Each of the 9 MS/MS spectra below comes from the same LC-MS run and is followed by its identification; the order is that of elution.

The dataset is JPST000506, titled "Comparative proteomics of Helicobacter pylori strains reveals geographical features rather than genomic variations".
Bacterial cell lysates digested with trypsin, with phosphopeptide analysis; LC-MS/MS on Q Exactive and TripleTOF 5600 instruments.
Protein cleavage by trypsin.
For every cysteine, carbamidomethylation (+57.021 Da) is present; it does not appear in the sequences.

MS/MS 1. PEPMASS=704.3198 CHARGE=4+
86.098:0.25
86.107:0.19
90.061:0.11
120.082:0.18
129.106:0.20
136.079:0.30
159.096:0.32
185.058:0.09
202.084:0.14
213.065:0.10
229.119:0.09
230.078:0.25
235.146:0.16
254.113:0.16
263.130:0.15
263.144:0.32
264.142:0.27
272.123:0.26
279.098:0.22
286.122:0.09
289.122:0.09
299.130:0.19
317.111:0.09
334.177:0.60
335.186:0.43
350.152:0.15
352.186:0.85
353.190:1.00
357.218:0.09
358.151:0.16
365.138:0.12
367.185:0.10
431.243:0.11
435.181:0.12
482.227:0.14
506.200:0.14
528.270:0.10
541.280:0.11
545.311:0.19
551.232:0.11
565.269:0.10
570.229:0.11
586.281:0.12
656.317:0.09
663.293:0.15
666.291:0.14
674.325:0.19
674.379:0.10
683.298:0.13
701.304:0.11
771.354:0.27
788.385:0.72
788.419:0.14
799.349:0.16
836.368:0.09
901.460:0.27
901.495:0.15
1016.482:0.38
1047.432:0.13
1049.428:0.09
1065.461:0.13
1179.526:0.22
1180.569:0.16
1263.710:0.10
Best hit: DNSPSSISNYWLDGVYDINENNGIK, probable
Modified residues: none
Elemental formula: C122H180N32O45
Bonds covered: 8 of 24
Neutral mass: 2813.250 Da
Assigned peaks: y7+ at 788.385, y9+ at 1016.482, y8+ at 901.460, y7-NH3+ at 771.354, internal-SPS at 272.123, b2+ at 230.078, L/I immonium at 86.098, y5+ at 545.311, internal-SPS-H2O at 254.113, a2+ at 202.084, b7-H2O+ at 683.298, b10-H2O+ at 1047.432, b10+ at 1065.461, internal-PSSISN at 586.281, b7+ at 701.304, y5-NH3+ at 528.270, b3+ at 317.111

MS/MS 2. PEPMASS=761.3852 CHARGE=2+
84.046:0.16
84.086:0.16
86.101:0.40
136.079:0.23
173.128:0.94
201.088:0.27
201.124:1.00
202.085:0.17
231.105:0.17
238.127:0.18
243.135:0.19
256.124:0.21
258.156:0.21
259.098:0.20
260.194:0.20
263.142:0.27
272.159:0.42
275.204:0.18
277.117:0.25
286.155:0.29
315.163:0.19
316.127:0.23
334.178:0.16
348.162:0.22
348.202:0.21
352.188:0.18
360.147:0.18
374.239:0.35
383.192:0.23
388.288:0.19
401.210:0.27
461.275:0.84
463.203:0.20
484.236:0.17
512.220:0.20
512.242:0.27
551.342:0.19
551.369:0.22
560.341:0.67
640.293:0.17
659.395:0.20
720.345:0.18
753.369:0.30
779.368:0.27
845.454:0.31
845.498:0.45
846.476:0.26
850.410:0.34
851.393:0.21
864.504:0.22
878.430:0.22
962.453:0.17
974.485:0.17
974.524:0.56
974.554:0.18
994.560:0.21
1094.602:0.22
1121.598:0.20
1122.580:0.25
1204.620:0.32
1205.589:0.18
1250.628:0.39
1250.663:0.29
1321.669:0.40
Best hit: SLAEFEWVVSNLK, probable
Modified residues: none
Elemental formula: C71H108N16O21
Bonds covered: 9 of 12
Neutral mass: 1520.756 Da
Assigned peaks: b2+ at 201.124, a2+ at 173.128, y4+ at 461.275, y5+ at 560.341, y8+ at 974.524, y7+ at 845.498, b3+ at 272.159, y11+ at 1321.669, y10+ at 1250.628, y3+ at 374.239, b4+ at 401.210, b4-H2O+ at 383.192, y9+ at 1121.598, y2+ at 260.194, internal-SNL at 315.163, b8+ at 962.453

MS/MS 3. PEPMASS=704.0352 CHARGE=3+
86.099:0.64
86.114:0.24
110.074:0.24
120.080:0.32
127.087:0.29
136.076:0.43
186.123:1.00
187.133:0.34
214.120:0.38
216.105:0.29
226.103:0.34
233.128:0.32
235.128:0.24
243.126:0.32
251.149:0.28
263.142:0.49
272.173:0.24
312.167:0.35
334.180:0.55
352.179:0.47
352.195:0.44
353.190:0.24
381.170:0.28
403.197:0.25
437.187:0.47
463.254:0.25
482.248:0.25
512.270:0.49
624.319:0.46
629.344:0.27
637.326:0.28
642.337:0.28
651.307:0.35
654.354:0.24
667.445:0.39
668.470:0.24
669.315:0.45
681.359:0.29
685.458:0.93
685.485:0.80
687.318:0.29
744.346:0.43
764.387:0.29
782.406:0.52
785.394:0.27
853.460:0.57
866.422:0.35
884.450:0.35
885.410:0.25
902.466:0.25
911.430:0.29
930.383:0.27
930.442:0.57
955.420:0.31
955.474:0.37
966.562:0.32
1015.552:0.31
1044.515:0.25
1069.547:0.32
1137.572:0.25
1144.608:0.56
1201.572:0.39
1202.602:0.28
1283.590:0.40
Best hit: TPGLDGAGIALENYLLHDKI, probable
Modified residues: none
Elemental formula: C95H152N24O30
Bonds covered: 5 of 19
Neutral mass: 2109.084 Da
Assigned peaks: L/I immonium at 86.099, y9+ at 1144.608, b9+ at 782.406, b8+ at 669.315, Y immonium at 136.076, b8-H2O+ at 651.307, y8+ at 1015.552, b9-H2O+ at 764.387, y10++ at 629.344

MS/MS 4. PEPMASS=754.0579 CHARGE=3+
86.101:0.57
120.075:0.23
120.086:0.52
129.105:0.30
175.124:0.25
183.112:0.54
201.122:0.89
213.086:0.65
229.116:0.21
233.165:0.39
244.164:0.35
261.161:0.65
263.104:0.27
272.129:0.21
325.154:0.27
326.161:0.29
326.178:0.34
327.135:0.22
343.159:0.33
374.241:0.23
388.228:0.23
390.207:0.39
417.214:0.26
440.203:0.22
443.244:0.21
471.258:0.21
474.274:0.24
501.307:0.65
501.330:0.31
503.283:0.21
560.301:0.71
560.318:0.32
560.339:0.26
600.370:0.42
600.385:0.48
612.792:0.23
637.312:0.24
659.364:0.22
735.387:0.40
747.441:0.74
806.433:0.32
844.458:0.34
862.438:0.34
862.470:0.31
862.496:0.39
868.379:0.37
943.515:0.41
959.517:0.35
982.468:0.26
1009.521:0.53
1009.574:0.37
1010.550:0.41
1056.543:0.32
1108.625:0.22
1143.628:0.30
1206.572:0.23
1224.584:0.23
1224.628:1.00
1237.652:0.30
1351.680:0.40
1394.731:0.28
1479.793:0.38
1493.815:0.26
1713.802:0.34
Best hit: EVNPDIIKNEVFDFVIVNR, probable
Modified residues: none
Elemental formula: C103H162N26O31
Bonds covered: 13 of 18
Neutral mass: 2259.152 Da
Assigned peaks: a2+ at 201.122, y6+ at 747.441, y4+ at 501.307, y8+ at 1009.521, y5+ at 600.385, y11+ at 1351.680, y12+ at 1479.793, y16++ at 959.517, y7-H2O+ at 844.458, b3+ at 343.159, y7+ at 862.470, y10+ at 1237.652, b3-H2O+ at 325.154, y3+ at 388.228, b4+ at 440.203, y9+ at 1108.625, b2+ at 229.116, y2-NH3+ at 272.129

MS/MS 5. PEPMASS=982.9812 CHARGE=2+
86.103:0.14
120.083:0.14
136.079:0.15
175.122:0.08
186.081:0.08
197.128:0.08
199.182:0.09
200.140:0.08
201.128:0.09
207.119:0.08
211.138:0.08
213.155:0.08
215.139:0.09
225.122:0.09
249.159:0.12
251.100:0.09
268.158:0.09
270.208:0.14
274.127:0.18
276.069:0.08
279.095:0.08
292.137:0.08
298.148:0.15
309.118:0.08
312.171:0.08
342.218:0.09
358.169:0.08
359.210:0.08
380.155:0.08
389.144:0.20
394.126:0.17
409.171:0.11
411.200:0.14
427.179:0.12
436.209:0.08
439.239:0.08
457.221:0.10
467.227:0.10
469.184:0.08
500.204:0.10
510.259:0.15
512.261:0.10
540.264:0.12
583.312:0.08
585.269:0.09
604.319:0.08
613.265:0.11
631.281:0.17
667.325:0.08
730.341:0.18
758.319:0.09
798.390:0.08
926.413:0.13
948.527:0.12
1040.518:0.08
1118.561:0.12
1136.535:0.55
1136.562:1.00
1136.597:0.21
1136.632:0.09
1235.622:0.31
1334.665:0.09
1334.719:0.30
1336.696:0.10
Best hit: ELDCIVVPILGMDTSFR, probable
Modified residues: only the fixed ones
Elemental formula: C86H141N21O27S2
Bonds covered: 5 of 16
Neutral mass: 1963.948 Da
Assigned peaks: y10+ at 1136.562, y11+ at 1235.622, y12+ at 1334.719, b6+ at 730.341, b5+ at 631.281, y4+ at 510.259, F immonium at 120.083, y10-H2O+ at 1118.561, b5-H2O+ at 613.265, a2+ at 215.139, b2-H2O+ at 225.122, y1+ at 175.122

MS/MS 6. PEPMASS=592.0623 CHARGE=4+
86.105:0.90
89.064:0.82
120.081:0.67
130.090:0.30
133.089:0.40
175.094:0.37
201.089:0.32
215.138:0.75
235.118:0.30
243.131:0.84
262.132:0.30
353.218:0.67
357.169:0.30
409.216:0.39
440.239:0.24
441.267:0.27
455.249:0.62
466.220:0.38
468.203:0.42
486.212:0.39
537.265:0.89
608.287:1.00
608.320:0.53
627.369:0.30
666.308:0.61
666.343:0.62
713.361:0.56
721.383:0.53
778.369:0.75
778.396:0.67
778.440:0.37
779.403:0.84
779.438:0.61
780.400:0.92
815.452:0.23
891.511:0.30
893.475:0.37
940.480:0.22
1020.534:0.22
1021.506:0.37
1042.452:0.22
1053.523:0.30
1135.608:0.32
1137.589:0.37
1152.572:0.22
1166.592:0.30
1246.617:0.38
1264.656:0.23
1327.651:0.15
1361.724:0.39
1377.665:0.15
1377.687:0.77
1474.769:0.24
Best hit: LENEILGLHFPNPLGLAAGFDK, probable
Modified residues: none
Elemental formula: C110H169N27O31
Bonds covered: 11 of 21
Neutral mass: 2364.220 Da
Assigned peaks: y5+ at 537.265, b2+ at 243.131, b12+ at 1377.687, a2+ at 215.138, F immonium at 120.081, y8+ at 778.396, y7+ at 721.383, b4-H2O+ at 468.203, b4+ at 486.212, y3+ at 409.216, y4+ at 466.220, b11-NH3+ at 1246.617, y9+ at 891.511, b3+ at 357.169, b10+ at 1166.592, b13+ at 1474.769

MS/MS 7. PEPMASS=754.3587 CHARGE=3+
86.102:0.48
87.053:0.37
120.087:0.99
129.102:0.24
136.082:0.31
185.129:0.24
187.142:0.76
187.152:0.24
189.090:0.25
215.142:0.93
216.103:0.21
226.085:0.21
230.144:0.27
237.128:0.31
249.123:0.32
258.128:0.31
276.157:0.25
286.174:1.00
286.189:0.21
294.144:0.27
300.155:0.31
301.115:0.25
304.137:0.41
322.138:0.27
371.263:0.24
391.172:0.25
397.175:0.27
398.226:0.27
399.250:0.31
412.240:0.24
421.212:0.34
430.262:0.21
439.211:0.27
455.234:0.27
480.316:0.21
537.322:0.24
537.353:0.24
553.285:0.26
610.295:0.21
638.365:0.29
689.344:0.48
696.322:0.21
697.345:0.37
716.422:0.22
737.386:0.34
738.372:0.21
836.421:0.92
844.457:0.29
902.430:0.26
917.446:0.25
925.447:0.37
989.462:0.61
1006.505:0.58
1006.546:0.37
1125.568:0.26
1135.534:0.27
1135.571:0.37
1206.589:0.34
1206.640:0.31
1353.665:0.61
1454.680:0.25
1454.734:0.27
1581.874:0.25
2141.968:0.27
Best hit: SSFVQFLTNTFSTGSYSLM[Oxidation]K, probable
Modified residues: oxidation on M19
Elemental formula: C102H153N23O33S
Bonds covered: 7 of 19
Neutral mass: 2260.054 Da
Assigned peaks: y9+ at 989.462, b9-H2O+ at 1006.505, b4+ at 421.212, y7-CH4SO+ at 737.386, b3+ at 322.138, y2+ at 294.144, y8+ at 902.430, b10+ at 1125.568, y1-H2O+ at 129.102, y11-H2O++ at 610.295, b6+ at 696.322

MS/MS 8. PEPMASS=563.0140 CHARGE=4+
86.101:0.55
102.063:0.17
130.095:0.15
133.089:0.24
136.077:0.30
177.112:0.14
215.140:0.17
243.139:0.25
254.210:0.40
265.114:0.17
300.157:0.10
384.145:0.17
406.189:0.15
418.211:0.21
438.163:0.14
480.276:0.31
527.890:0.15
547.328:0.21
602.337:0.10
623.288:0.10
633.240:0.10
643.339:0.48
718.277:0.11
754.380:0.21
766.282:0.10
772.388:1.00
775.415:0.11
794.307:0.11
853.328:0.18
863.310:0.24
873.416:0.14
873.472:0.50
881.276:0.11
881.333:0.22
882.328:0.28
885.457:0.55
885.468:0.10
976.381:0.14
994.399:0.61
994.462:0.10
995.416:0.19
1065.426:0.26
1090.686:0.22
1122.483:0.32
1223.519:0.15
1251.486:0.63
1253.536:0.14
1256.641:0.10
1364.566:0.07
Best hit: DDERDYSIAGEILEYYGIK, probable
Modified residues: none
Elemental formula: C100H149N23O36
Bonds covered: 8 of 18
Neutral mass: 2248.027 Da
Assigned peaks: y6+ at 772.388, b8+ at 994.399, y5+ at 643.339, b10+ at 1122.483, y4+ at 480.276, Y immonium at 136.077, b7-H2O+ at 863.310, b7+ at 881.333, y6-H2O+ at 754.380, a7+ at 853.328, b8-H2O+ at 976.381, b6+ at 794.307, internal-GEI at 300.157, y7+ at 885.468

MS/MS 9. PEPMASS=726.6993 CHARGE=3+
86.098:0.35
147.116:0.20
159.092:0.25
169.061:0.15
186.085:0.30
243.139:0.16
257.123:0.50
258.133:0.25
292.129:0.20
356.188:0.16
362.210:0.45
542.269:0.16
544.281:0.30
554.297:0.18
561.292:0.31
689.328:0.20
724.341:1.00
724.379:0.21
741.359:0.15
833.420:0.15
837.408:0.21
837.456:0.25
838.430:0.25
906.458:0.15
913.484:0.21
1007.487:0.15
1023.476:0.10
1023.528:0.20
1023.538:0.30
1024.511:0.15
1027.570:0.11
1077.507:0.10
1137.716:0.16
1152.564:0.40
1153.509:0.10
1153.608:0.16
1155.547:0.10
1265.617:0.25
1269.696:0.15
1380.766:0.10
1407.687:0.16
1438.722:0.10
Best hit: ANALVDSEIIEWLYQASQK, probable
Modified residues: none
Elemental formula: C98H152N24O32
Bonds covered: 7 of 18
Neutral mass: 2177.076 Da
Assigned peaks: b3+ at 257.123, y3+ at 362.210, y9+ at 1152.564, L/I immonium at 86.098, y5+ at 561.292, b2+ at 186.085, y5-NH3+ at 544.281, W immonium at 159.092, y7+ at 837.456, y8+ at 1023.528, b2-NH3+ at 169.061